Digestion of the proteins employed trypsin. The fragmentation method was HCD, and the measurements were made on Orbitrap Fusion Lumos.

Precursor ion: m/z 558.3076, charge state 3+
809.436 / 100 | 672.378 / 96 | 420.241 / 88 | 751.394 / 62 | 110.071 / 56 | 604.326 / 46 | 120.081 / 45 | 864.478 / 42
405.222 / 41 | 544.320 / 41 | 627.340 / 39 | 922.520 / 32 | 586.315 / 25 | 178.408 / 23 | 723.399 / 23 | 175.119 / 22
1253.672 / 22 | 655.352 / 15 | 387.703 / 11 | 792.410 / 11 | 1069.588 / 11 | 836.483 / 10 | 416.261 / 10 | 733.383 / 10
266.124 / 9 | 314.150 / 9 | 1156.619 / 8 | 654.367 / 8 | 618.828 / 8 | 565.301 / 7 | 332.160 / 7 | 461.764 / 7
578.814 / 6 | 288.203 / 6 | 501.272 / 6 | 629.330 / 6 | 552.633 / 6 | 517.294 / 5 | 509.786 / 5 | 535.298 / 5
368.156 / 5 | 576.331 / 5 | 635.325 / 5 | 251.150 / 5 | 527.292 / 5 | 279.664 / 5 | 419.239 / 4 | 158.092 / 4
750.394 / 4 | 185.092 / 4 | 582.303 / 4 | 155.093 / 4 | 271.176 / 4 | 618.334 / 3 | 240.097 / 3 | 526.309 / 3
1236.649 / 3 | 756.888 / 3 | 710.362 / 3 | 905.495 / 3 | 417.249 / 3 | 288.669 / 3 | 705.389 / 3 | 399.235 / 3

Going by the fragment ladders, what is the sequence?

Precursor m/z = 558.3076, charge = 3+, neutral mass = 1671.901 Da.

y ladder, starting at 19.018 for water plus a proton, read from the C-terminus:
y1 175.119: +156.101 = R
y2 288.203: +113.084 = L/I
y3 416.261: +128.058 = Q
y4 544.320: +128.059 = Q
y5 672.378: +128.058 = Q
y6 809.436: +137.058 = H
y7 922.520: +113.084 = L/I
y8 1069.588: +147.068 = F
y9 1156.619: +87.031 = S
y10 1253.672: +97.053 = P
MH+ exceeds the last y ion by 419.24, corresponding to D with the terminal +304.21

b ladder, read from the N-terminal end, beginning with a proton (1.007):
b1 420.241: +419.234 = D with the terminal +304.21
b2 517.294: +97.053 = P
b3 604.326: +87.032 = S
b4 751.394: +147.068 = F
b5 864.478: +113.084 = L/I

The spectrum matches (tmtpro)-DPSFLHQQQLR, whose calculated mass is 1671.902 Da. The masses do not tell L from I, so that choice is not read from the ladders.

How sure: almost certain
Annotated peaks: y6 (809.436), y5 (672.378), b1 (420.241), b4 (751.394), imm. H (110.071), b3 (604.326), imm. F (120.081), b5 (864.478), y6²⁺ (405.222), y4 (544.320), y10²⁺ (627.340), y7 (922.520), b3-H2O (586.315), a4 (723.399), y1 (175.119), y10 (1253.672), y5-NH3 (655.352), y6-NH3 (792.410), y8 (1069.588), a5 (836.483), y3 (416.261), b4-H2O (733.383), internal HQ (266.124), internal PSF-H2O (314.150), y9 (1156.619), y10-NH3²⁺ (618.828), b7²⁺ (565.301), internal PSF (332.160), y7²⁺ (461.764), y9²⁺ (578.814), y2 (288.203), b6²⁺ (501.272), b8²⁺ (629.330), p-NH3³⁺ (552.633), b2 (517.294), y8²⁺ (535.298), a3 (576.331), internal LH (251.150), y4-NH3 (527.292), y1-NH3 (158.092), internal PS (185.092), internal PSFLH (582.303), y2-NH3 (271.176), y10-H2O²⁺ (618.334), y4-H2O (526.309), y10-NH3 (1236.649), internal PSFLHQ (710.362), y7-NH3 (905.495), y3-NH3 (399.235)